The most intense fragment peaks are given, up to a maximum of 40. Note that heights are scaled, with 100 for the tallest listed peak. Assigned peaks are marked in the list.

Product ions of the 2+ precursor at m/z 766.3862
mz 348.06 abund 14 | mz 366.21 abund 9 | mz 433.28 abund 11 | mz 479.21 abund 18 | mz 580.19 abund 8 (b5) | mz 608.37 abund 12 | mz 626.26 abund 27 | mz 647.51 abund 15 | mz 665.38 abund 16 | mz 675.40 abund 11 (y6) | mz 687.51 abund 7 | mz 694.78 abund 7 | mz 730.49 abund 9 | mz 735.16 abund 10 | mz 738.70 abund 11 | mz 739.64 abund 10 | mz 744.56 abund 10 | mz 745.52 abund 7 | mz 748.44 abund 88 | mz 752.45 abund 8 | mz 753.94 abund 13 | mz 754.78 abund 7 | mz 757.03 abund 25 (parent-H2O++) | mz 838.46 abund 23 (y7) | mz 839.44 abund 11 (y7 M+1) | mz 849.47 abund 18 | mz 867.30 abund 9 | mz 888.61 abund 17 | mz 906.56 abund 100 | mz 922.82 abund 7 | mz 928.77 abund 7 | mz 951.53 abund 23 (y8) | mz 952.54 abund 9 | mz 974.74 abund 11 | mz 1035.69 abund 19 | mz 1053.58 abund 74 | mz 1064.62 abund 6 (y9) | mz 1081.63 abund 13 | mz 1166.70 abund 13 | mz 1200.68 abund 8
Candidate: MATYLLYNDALSR with an M+1 precursor (confidence 85%)
Mods: none
Calculated monoisotopic mass: 1529.7548 Da
Share of listed intensity explained: 15%
Backbone bonds with an ion: 4 of 12
Order not shown by the fragments: M1-Y4, N8-R13

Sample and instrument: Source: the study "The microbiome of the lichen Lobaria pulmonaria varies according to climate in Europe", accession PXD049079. Cleaned lichen thalli (300 mg) were shock-frozen and proteins extracted. Proteins were separated by SDS-PAGE, and 15 bands were excised and trypsin-digested. Peptides were analysed by LC-MS/MS on an LTQ Orbitrap Elite in technical triplicate. The sample: organism: Lobaria pulmonaria; material: lichen thallus; extract: SDS-PAGE gel band tryptic digest. The protease used was trypsin. The instrument in this experiment was LTQ Orbitrap Elite; ions were fragmented by CID. Expect fragment mass errors of up to 0.5 m/z.